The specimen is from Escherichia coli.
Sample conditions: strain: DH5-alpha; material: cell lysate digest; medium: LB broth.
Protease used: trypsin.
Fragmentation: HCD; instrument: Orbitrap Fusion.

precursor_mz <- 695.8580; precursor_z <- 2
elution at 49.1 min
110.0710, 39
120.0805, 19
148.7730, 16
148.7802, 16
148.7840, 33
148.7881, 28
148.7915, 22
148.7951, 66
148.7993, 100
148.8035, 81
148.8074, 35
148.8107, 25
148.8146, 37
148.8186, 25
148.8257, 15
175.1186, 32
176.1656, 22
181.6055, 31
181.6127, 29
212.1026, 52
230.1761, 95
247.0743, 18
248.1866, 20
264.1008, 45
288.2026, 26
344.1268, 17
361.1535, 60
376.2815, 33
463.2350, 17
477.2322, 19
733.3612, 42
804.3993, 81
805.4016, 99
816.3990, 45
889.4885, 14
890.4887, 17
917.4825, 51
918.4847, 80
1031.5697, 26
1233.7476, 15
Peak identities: 804.3993 = b6, 361.1535 = y3, 917.4825 = b7, 264.1008 = y2, 733.3612 = b5, 247.0743 = y2-NH3, 344.1268 = y3-NH3, 889.4885 = a7
Best hit: [TMT6plex]-GESTEALLPNM - near certain, 99%
Modified residues: a TMT 6/10/11-plex tag on the N-terminus | Theoretical neutral mass: 1389.7013 Da | Bond coverage: 5 of 10 | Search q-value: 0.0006 | Protein: Glycine--tRNA ligase beta subunit (glyS, P67031) | Position in protein: 124-134 | Cleavage: one end was not made by the enzyme | Order taken from the database: G1-E5, N10-M11